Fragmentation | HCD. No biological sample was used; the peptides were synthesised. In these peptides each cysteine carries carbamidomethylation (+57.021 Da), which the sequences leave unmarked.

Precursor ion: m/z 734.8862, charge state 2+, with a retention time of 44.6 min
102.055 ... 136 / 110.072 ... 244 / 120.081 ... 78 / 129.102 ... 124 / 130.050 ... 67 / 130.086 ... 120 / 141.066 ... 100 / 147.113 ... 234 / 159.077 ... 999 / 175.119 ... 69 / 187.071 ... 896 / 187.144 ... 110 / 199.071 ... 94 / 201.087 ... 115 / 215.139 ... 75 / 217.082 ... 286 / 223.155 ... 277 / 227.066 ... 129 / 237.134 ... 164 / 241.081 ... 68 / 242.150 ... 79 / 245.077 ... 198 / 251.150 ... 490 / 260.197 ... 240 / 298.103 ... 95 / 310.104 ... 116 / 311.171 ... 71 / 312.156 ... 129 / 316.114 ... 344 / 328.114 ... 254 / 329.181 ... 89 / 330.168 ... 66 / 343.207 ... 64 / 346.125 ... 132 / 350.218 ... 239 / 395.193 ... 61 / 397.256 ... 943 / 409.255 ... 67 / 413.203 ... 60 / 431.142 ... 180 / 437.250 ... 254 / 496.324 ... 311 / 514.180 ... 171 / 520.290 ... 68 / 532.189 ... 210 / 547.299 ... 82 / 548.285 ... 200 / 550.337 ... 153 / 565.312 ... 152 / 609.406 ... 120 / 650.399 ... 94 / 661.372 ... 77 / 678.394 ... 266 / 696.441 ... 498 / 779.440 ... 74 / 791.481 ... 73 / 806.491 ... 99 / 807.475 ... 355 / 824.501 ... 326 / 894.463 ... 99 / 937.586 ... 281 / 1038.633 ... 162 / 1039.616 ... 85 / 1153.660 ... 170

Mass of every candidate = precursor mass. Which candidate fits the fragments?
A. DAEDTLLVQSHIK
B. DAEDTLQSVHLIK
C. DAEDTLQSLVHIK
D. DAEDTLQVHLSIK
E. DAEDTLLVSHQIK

Option C, DAEDTLQSLVHIK.

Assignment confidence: near certain, 99%
Fragment assignments:
a2 159.077
y3 397.256
b2 187.071
y6 696.441
int(HI) 251.150
y7-NH3 807.475
b3 316.114
y7 824.501
y4 496.324
int(DT) 217.082
y8 937.586
int(HI-CO) 223.155
int(SLVH) 437.250
int(EDT-H2O) 328.114
Imm-H 110.072
y2 260.197
int(LVH) 350.218
y1 147.113
b5 532.189
int(ED) 245.077
b4 431.142
b5-H2O 514.180
y10 1153.660
int(VH) 237.134
y9 1038.633
Imm-E 102.055
int(EDT) 346.125
int(ED-H2O) 227.066
int(DTL-H2O) 312.156
y1-H2O 129.102
y1-NH3 130.086
y5 609.406
int(AE) 201.087
int(TL-CO) 187.144
y7-H2O 806.491
b3-H2O 298.103
int(DT-H2O) 199.071
int(LQS) 329.181
int(LQ) 242.150
int(TL) 215.139
int(LQS-H2O) 311.171
int(DTL) 330.168